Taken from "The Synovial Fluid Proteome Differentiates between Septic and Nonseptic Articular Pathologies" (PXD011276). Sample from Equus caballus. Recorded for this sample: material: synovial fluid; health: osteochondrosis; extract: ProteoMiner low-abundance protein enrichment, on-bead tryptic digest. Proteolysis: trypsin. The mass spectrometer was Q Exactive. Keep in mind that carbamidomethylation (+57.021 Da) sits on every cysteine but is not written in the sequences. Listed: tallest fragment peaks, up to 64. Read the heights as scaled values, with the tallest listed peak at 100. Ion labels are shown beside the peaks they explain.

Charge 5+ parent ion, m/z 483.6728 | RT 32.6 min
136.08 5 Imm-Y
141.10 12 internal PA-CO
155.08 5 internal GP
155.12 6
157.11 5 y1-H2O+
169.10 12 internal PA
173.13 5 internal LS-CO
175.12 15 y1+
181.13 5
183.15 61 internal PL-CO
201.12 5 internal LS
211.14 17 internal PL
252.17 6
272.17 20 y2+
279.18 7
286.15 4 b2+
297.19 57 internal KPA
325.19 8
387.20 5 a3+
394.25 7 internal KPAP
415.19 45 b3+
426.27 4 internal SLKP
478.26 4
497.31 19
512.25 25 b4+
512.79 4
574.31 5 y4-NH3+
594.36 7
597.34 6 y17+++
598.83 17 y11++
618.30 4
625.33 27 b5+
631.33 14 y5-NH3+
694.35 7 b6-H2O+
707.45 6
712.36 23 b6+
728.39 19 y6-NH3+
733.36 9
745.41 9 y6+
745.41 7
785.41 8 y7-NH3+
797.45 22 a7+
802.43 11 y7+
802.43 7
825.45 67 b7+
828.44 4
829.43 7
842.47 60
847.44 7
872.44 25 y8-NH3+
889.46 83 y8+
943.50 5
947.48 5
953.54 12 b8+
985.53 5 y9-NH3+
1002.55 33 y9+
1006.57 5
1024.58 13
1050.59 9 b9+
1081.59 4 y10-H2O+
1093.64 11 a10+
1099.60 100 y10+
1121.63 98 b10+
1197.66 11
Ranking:
1. REEPLSLKPAPPPISGPGYRPR (0.99)
Mods: none | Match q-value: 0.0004 | Protein: Fibrinogen beta chain (FGB, F6PH38) | Organism: Equus caballus | Order not shown by the fragments: R1-E2, P17-R20